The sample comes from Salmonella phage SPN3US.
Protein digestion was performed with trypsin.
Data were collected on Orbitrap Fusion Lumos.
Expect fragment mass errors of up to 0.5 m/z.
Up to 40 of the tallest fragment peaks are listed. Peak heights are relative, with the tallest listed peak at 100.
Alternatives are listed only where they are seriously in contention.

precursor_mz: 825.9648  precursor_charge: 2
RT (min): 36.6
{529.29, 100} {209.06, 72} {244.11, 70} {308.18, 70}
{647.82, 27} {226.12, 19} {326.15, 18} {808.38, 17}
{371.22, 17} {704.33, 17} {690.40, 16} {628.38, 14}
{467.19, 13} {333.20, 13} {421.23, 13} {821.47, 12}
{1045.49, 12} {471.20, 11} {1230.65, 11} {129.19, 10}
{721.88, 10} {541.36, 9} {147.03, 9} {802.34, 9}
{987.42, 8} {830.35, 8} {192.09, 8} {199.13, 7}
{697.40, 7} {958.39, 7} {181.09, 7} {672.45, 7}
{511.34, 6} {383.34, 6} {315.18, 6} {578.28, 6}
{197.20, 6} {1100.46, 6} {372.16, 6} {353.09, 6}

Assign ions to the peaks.
b2 209.06
y2 244.11
b3 308.18
b12^2+ 647.82
y2-H2O 226.12
b13^2+ 704.33
b4 421.23
y8 821.47
y10 1045.49
y5 471.20
y11 1230.65
y13^2+ 721.88
b9^2+ 541.36
y1 147.03
b7 830.35
b2-NH3 192.09
y9 958.39
a2 181.09
y12^2+ 672.45
a5 578.28

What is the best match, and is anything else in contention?
AHVIK(cam)SHHNVGGLPK
Estimated probability: 90%